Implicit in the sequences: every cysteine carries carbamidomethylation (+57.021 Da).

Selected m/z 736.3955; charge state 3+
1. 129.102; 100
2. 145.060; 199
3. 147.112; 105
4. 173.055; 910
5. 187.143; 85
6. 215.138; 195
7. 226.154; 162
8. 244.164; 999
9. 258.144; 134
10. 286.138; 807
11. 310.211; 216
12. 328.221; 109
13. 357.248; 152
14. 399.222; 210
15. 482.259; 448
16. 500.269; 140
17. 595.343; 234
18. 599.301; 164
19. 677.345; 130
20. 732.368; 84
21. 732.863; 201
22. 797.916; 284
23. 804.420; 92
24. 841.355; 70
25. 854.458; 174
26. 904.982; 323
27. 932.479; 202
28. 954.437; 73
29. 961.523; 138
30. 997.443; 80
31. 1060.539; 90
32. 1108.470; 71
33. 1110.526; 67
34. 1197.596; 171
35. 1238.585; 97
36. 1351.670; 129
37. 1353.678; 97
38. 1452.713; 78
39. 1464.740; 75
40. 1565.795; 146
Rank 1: [+43.0058]-EILTLLQGVHQGAGFQDIPK, probability 99%
PTMs: carbamylation on the N-terminus | Calculated monoisotopic mass: 2206.1746 Da | Bonds covered: 13 of 19 | Protein match: Translin (TSN, Q15631) | Location: 37-56 | Species: Homo sapiens | Observed mass: 2206.165 Da | Order taken from the database: L6-Q7, G8-V9, G12-A13, G14-D17
Explained peaks: 129.102 (y1-H2O); 145.060 (a1); 147.112 (y1); 173.055 (b1); 187.143 (internal LT-CO); 215.138 (internal LT); 226.154 (y2-H2O); 244.164 (y2); 258.144 (a2); 286.138 (b2); 310.211 (internal ILT-H2O); 328.221 (internal ILT); 357.248 (y3); 399.222 (b3); 482.259 (b4-H2O); 500.269 (b4); 595.343 (b5-H2O); 599.301 (y11 2+); 677.345 (y13 2+); 732.368 (y14-H2O 2+); 732.863 (y14-NH3 2+); 797.916 (y15 2+); 804.420 (y7); 854.458 (y16 2+); 904.982 (y17 2+); 932.479 (y9); 961.523 (y18 2+); 1060.539 (y10); 1197.596 (y11); 1353.678 (y13)

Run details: In terms of species, the sample is from Homo sapiens. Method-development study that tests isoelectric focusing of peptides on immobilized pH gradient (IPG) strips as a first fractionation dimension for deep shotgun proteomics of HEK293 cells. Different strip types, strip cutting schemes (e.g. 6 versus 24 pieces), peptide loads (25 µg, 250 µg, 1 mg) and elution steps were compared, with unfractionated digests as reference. The sample: run type: fraction series; strain: HEK293; material: cells; dose: 1 mg peptide; fraction: 02. Proteins were proteolysed with trypsin. How were the ions fragmented? By HCD.